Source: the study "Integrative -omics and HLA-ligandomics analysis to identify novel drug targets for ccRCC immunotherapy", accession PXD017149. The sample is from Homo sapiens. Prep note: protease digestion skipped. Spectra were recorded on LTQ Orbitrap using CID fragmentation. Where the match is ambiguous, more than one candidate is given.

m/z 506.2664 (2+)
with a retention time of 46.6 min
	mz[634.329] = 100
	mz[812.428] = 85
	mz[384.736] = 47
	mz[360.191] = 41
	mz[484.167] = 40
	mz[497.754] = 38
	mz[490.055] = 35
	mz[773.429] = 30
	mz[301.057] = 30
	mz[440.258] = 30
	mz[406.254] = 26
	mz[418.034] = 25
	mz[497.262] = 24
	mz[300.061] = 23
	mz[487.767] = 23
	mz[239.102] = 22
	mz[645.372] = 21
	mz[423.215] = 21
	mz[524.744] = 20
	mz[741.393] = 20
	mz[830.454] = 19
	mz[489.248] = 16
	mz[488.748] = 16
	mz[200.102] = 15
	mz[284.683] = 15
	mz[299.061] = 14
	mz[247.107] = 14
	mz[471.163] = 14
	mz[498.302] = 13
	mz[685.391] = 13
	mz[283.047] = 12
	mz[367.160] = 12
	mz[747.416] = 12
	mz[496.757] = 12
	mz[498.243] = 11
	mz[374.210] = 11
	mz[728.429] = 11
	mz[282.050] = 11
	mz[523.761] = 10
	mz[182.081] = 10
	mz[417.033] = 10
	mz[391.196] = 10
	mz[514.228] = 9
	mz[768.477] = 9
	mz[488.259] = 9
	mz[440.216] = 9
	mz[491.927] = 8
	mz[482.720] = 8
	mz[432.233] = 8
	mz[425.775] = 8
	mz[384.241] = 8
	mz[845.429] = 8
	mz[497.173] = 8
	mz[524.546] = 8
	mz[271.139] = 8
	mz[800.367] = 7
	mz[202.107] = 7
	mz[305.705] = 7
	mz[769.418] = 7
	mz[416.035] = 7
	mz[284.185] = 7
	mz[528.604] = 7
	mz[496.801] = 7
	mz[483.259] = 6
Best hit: AQAKVFGAGY
Certainty: secure
Next best: none in contention
Calculated mass: 1010.5185 Da | Precursor mass error: -0.3 ppm | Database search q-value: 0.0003 | Neutral mass: 1010.518 Da
Labelled peaks: 812.428 y8, 497.754 prec-NH3 2+, 773.429 b8, 497.262 prec-H2O 2+, 239.102 y2, 645.372 b6, 741.393 y7, 830.454 b9, 200.102 b2, 498.302 b5, 367.160 y4, 182.081 y1, 514.228 y5, 271.139 b3